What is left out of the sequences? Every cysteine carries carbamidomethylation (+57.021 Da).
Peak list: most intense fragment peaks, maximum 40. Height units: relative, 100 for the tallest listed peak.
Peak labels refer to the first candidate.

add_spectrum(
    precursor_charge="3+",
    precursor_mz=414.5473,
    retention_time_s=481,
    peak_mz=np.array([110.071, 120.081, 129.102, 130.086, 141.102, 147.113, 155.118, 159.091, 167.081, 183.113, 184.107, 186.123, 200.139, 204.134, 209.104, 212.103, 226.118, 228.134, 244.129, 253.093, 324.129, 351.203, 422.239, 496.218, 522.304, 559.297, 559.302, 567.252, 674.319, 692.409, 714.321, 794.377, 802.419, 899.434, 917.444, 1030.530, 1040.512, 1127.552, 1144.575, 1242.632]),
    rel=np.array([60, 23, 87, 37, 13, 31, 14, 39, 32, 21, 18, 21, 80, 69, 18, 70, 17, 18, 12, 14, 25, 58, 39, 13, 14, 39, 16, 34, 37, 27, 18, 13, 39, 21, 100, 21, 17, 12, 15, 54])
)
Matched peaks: 159.091 W immonium; 200.139 a2; 226.118 int ATA-H2O; 228.134 b2; 244.129 int ATA; 422.239 b4; 899.434 y8-H2O; 917.444 y8
Top hit: QVPPATASEWR [low]

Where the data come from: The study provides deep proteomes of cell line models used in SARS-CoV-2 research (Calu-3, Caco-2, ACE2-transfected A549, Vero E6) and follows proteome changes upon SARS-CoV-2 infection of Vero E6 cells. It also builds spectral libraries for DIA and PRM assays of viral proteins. Experimental condition: material: cells. The proteins underwent trypsin digestion. The instrument used was Orbitrap Fusion Lumos.